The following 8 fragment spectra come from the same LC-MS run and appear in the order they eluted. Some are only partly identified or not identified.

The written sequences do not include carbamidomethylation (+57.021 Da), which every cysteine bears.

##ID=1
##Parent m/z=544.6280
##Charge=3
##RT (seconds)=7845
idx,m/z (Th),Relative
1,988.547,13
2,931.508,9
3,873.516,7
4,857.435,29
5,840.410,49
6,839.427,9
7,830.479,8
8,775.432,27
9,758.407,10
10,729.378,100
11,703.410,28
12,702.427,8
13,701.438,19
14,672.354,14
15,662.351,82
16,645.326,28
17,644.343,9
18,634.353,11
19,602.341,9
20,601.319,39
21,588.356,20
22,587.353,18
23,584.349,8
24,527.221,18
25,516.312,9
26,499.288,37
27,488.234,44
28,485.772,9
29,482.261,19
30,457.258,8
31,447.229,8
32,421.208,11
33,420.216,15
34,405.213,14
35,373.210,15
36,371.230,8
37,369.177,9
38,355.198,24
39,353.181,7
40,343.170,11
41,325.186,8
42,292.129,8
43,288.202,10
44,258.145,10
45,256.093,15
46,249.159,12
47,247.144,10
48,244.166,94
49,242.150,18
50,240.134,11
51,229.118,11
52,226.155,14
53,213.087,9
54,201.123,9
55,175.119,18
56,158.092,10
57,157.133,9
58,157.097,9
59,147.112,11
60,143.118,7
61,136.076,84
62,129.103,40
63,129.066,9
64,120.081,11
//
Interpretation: KELQYLQGAIDEPK - 0.99
Interpreted peaks: int. GA = 129.066, y1-H2O = 129.103, imm(Y) = 136.076, y1 = 147.112, int. ID-CO = 201.123, y2-H2O = 226.155, int. ID = 229.118, b2-H2O = 240.134, int. LQ = 242.150, y2 = 244.166, b2 = 258.145, int. QY = 292.129, y3-H2O = 355.198, b3 = 371.230, y3 = 373.210, int. LQY = 405.213, y8-H2O^2 = 420.216, b4-NH3 = 482.261, y9^2 = 485.772, y4 = 488.234, b4 = 499.288, y5 = 601.319, a5 = 634.353, b5-H2O = 644.343, b5-NH3 = 645.326, b5 = 662.351, y6 = 672.354, y7 = 729.378, b6-NH3 = 758.407, b6 = 775.432, y8-H2O = 839.427, y8-NH3 = 840.410, y8 = 857.435

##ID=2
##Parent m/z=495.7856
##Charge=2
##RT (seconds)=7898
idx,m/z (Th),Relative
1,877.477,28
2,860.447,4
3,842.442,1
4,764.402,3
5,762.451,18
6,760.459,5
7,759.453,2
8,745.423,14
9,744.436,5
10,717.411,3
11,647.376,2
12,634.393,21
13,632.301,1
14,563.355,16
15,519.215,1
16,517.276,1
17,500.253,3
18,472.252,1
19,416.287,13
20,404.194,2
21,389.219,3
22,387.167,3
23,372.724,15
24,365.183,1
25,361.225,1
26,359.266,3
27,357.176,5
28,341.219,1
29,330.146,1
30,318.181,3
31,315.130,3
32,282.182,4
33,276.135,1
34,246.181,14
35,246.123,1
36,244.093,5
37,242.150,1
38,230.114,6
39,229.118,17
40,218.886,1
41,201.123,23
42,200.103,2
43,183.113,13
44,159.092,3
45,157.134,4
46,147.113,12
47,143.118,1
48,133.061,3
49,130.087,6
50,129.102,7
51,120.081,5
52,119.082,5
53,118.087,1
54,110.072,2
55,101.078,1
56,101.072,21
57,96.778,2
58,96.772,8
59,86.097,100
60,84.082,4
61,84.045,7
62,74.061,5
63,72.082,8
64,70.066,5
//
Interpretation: LDQAFGIVK - 0.99
Interpreted peaks: imm(V) = 72.082, imm(Q-NH3) = 84.045, imm(K-NH3) = 84.082, imm(L/I) = 86.097, imm(Q) = 101.072, imm(F) = 120.081, y1-H2O = 129.102, y1-NH3 = 130.087, y1 = 147.113, int. QA = 200.103, a2 = 201.123, b2 = 229.118, int. DQ = 244.093, y2 = 246.181, int. AFG = 276.135, y5^2 = 282.182, int. DQA = 315.130, int. FGI = 318.181, b3 = 357.176, y3 = 359.266, int. AFGI = 389.219, int. QAFG = 404.194, y4 = 416.287, y5 = 563.355, b6 = 632.301, y6 = 634.393, y7-NH3 = 745.423, y7 = 762.451, y8-NH3 = 860.447, y8 = 877.477

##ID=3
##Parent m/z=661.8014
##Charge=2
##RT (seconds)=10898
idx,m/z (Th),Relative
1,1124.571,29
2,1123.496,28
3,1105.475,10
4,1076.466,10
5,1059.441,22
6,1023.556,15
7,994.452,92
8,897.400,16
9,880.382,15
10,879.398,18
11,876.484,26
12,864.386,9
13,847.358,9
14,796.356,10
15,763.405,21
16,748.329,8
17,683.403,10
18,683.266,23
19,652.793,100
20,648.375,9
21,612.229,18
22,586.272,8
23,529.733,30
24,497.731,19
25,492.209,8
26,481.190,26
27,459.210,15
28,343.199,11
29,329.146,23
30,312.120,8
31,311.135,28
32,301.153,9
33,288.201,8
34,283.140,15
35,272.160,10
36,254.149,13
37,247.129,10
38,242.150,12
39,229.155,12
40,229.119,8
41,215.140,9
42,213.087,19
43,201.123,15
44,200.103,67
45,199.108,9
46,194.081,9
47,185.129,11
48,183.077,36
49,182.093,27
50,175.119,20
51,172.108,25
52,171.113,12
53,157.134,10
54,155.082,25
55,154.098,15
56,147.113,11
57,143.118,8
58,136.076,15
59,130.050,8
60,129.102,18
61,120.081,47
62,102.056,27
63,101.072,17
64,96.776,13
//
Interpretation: QAEPTLAMPDLD + a sodium ion in place of a proton (+21.982 Da) (site open) - 0.90
Interpreted peaks: a1 = 101.072, imm(E) = 102.056, int. LA-CO = 157.134, int. PT-CO = 171.113, a2 = 172.108, b2-H2O = 182.093, b2-NH3 = 183.077, int. LA = 185.129, int. PT = 199.108, b2 = 200.103, int. TL = 215.140, y2-H2O = 229.119, y2 = 247.129, a3 = 301.153, b3-H2O = 311.135, b3-NH3 = 312.120, b3 = 329.146, y4 = 481.190, y5 = 612.229, precursor-H2O^2 = 652.793, y6 = 683.266, y7 = 796.356, y8 = 897.400, y9 = 994.452, b10-NH3 = 1059.441, b10 = 1076.466, y10-H2O = 1105.475, y10 = 1123.496

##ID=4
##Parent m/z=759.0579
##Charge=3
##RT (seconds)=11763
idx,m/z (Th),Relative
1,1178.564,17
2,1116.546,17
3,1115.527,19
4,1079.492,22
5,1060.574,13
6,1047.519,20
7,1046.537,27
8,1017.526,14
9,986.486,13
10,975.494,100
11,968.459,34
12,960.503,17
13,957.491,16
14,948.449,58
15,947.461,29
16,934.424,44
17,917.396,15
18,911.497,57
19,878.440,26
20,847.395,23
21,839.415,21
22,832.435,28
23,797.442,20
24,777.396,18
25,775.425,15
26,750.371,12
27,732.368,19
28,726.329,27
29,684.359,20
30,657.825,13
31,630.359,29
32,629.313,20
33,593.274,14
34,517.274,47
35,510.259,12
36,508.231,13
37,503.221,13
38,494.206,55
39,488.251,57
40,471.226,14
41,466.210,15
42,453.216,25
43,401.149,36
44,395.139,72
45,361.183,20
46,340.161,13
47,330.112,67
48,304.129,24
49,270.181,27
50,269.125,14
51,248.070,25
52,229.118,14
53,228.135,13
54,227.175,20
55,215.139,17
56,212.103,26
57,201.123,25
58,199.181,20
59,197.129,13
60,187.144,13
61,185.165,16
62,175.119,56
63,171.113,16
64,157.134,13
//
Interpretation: VGLLDADIYGPNAPTM(ox)LGVADR with an M+1 precursor - 0.99
Interpreted peaks: y1 = 175.119, int. GVA = 228.135, int. GPN = 269.125, b3 = 270.181, int. GPNA = 340.161, y3 = 361.183, y9^2 = 488.251, y5 = 517.274, y12^2 = 629.313, y6 = 630.359, y13^2 = 657.825, b7 = 684.359, y7 = 777.396, b8 = 797.442, y8 = 878.440, y9-CH4SO = 911.497, y9-H2O = 957.491, b9 = 960.503, y9 = 975.494, b10 = 1017.526, y10 = 1046.537

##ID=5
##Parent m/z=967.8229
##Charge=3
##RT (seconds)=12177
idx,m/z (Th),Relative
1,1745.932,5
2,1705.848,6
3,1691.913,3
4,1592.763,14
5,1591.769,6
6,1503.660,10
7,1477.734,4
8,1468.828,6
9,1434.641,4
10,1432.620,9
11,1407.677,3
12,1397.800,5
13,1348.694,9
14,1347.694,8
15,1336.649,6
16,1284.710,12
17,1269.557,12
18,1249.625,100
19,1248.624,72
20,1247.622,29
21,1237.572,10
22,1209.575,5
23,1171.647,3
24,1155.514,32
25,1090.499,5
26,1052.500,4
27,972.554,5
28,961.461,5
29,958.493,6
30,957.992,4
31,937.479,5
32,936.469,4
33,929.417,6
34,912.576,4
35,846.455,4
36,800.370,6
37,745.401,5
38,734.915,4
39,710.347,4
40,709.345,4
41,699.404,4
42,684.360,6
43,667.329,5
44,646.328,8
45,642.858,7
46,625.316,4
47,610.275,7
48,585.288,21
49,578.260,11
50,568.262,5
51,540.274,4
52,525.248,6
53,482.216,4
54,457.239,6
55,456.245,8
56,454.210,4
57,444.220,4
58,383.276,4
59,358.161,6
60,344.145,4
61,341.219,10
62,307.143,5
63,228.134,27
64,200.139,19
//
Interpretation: IIRPAFTLGGSGGGIAYNPEEFQAFCK with an M+1 precursor - 0.90
Interpreted peaks: int. LGG = 228.134, y2 = 307.143, b3 = 383.276, y3 = 454.210, y4 = 525.248, y9^2 = 578.260, b14^2 = 642.858, b15^2 = 699.404, b16^2 = 734.915, y6 = 800.370, b8 = 912.576, y7 = 929.417, y9 = 1155.514, y10 = 1269.557, b14 = 1284.710, b15 = 1397.800, y11 = 1432.620, b16 = 1468.828, y12 = 1503.660, b18 = 1745.932

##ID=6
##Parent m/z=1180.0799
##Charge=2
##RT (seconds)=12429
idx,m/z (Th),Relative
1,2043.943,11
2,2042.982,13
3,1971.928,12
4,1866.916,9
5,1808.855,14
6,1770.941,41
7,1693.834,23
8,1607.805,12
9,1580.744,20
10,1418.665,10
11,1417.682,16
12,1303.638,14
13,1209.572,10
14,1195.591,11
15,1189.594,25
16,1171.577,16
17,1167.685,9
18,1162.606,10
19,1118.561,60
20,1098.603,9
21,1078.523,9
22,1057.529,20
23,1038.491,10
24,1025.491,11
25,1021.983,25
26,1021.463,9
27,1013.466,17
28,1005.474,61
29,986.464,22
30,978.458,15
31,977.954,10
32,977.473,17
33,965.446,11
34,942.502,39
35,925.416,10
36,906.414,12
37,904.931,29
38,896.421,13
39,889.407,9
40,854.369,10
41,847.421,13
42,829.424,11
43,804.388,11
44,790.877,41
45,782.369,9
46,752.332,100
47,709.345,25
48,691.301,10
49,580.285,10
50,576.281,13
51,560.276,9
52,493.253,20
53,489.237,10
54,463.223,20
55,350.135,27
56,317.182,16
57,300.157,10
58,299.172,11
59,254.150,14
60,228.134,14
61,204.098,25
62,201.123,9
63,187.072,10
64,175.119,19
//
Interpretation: ANHGISGDPGVIANNYIDYAINA - 0.99
Interpreted peaks: y2-NH3 = 187.072, int. IS = 201.123, y2 = 204.098, int. IN = 228.134, int. PGV = 254.150, y3-H2O = 299.172, y3-NH3 = 300.157, y3 = 317.182, int. DYA = 350.135, b5 = 493.253, b6 = 580.285, b15^2 = 709.345, b8 = 752.332, b16-NH3^2 = 782.369, b16^2 = 790.877, b17^2 = 847.421, b18-NH3^2 = 896.421, b18^2 = 904.931, b10 = 906.414, b19-NH3^2 = 977.954, b19-NH3^2+i = 978.458, b19^2 = 986.464, b11 = 1005.474, b20-NH3^2 = 1013.466, b20^2 = 1021.983, y9-H2O = 1038.491, b21^2 = 1078.523, b12 = 1118.561, b13 = 1189.594, b14 = 1303.638, b15 = 1417.682, b16 = 1580.744, y15 = 1607.805, b17 = 1693.834, b18 = 1808.855, b19 = 1971.928

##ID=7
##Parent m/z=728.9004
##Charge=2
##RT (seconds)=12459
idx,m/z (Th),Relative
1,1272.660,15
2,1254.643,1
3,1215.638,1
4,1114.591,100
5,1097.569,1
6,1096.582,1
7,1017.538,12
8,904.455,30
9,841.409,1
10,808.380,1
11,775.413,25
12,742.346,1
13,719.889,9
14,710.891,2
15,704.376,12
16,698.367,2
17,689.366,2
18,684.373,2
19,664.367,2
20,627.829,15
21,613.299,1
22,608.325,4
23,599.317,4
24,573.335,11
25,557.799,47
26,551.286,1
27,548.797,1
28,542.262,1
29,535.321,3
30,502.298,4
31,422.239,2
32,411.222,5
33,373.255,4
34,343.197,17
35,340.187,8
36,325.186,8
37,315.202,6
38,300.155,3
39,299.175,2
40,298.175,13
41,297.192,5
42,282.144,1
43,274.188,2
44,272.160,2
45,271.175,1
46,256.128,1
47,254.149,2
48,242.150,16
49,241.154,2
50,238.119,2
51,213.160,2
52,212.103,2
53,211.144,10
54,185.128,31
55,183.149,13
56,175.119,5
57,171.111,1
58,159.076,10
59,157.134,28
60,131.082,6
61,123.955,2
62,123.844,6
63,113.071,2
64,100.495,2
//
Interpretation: no confident match

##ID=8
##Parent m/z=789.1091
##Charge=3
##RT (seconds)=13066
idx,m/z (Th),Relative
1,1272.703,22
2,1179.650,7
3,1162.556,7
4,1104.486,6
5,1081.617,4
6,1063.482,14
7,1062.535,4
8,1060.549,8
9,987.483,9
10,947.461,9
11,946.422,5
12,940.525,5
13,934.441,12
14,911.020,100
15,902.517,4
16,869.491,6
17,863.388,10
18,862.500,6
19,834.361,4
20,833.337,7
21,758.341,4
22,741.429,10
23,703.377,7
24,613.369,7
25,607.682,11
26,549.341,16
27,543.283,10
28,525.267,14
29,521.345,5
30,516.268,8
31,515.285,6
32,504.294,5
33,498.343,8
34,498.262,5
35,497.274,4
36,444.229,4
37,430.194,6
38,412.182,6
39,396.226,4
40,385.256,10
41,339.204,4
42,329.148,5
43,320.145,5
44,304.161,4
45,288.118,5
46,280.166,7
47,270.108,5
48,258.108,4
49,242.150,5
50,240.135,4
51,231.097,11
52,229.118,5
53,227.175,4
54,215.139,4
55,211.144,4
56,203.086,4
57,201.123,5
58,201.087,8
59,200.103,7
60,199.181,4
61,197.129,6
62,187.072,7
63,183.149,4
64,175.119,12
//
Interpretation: AAGETLPPLAGIPLAIKDNLCTK with an M+2 precursor - 0.90
Interpreted peaks: b3 = 200.103, int. LAG = 242.150, int. AGE = 258.108, int. GET-H2O = 270.108, int. GET = 288.118, b4 = 329.148, int. PLAG = 339.204, b5-H2O = 412.182, b5 = 430.194, a6 = 515.285, b6-H2O = 525.267, b6 = 543.283, int. PPLAGI = 549.341, y16^2 = 862.500, y17-NH3^2 = 902.517, y17^2 = 911.020, y11 = 1272.703

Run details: The protein sample was treated with trypsin for digestion. Fragmentation: HCD; instrument: Q Exactive.